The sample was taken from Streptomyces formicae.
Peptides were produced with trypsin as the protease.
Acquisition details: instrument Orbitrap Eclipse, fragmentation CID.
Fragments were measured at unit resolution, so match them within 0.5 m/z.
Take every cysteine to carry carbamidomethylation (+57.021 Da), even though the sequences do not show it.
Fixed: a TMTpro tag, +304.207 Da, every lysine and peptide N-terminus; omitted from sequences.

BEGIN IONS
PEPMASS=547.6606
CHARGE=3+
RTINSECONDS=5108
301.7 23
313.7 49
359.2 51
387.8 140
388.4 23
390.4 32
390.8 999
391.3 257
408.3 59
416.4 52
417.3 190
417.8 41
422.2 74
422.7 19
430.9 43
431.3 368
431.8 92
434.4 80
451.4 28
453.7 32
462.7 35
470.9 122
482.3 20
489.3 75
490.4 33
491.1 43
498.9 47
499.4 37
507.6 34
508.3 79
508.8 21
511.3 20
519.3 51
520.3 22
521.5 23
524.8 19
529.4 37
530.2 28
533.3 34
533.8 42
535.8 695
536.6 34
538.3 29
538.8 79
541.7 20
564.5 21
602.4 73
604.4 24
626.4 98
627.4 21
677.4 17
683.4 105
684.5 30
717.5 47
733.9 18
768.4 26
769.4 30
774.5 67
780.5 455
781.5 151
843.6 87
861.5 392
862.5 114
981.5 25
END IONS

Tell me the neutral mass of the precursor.
Take the m/z, subtract 1.00728, multiply what remains by 3, and you get 1639.960 Da.

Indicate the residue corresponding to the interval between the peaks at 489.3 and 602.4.
It works out to 113.1, which fits leucine or isoleucine (L/I) (residue mass 113.1).

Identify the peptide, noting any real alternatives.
{"ALLDGSPGPLGALR": "99%"}

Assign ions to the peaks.
- 359.2: y3
- 387.8: b5^2
- 390.8: y8^2
- 416.4: y4
- 431.3: b6^2
- 434.4: y9^2
- 470.9: b7-H2O^2
- 489.3: b2
- 490.4: b2+i
- 508.3: b8^2
- 529.4: y5
- 602.4: b3
- 626.4: y6
- 627.4: y6+i
- 683.4: y7
- 684.5: y7+i
- 717.5: b4
- 774.5: b5
- 780.5: y8
- 781.5: y8+i
- 843.6: b6-H2O
- 861.5: b6
- 862.5: b6+i